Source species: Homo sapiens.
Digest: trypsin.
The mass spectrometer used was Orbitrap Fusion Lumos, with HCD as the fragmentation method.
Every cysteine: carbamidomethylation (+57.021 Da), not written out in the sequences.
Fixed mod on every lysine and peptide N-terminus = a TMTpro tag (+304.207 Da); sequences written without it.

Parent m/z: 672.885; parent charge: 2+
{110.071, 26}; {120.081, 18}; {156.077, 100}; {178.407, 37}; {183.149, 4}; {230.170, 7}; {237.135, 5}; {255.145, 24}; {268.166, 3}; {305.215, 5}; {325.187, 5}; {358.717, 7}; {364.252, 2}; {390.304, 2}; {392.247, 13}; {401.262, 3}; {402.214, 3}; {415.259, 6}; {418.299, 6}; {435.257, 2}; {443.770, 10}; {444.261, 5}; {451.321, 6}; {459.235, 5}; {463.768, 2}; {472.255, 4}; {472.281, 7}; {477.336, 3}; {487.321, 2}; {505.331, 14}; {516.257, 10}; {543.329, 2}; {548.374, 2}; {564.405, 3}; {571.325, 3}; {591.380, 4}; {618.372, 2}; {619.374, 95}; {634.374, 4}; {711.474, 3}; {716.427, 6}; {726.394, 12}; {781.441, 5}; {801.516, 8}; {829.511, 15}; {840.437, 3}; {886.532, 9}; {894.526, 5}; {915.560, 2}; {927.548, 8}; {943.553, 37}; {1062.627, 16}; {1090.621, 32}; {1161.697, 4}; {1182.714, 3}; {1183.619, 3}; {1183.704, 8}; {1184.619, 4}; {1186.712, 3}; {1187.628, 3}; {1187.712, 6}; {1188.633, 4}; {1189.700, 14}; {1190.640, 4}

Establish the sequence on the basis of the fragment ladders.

Precursor m/z = 672.885, charge = 2+, neutral mass = 1343.755 Da.

y-ion ladder, read starting at the C-terminus, from H2O plus a proton (19.018):
y1 156.077: +137.059 = H
y2 255.145: +99.068 = V
y3 402.214: +147.069 = F
y4 459.235: +57.021 = G
y5 516.257: +57.022 = G
y7 726.394: +210.137 = tentatively L/I + P, order unknown
y8 840.437: +114.043 = N
MH+ exceeds the last y ion by 504.33, corresponding to tentatively L/I + S, or T + V, after taking off the terminal +304.21, order unknown

Here is the b series, read from the N-terminus and starting from a proton (1.007):
b1 392.247: +391.240 = S with the terminal +304.21
b2 505.331: +113.084 = L/I
b3 619.374: +114.043 = N
b4 716.427: +97.053 = P
b5 829.511: +113.084 = L/I
b6 886.532: +57.021 = G
b7 943.553: +57.021 = G
b8 1090.621: +147.068 = F
b9 1189.700: +99.079 = V
Delta mass, final b ion to full peptide (MH+ minus water): 137.05 = H

Peptide match SINPLGGFVH; calc. mass 1343.752 Da. The mass differences alone cannot distinguish L from I.

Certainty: 0.99
Fragment assignments: 156.077 y1 +H | 255.145 y2 +V | 402.214 y3 +F | 459.235 y4 +G | 516.257 y5 +G | 726.394 y7 +PL | 840.437 y8 +N | 392.247 b1 +S | 505.331 b2 +I | 619.374 b3 +N | 716.427 b4 +P | 829.511 b5 +L | 886.532 b6 +G | 943.553 b7 +G | 1090.621 b8 +F | 1189.700 b9 +V | 237.135 y2-H2O | 487.321 b2-H2O | 364.252 a1 | 477.336 a2 | 591.380 a3 | 801.516 a5 | 915.560 a7 | 1062.627 a8 | 1161.697 a9 | 268.166 internal-PLG | 325.187 internal-INP | 472.255 internal-PLGGF | 571.325 internal-PLGGFV | 110.071 Imm-H | 120.081 Imm-F | 305.215 intact tag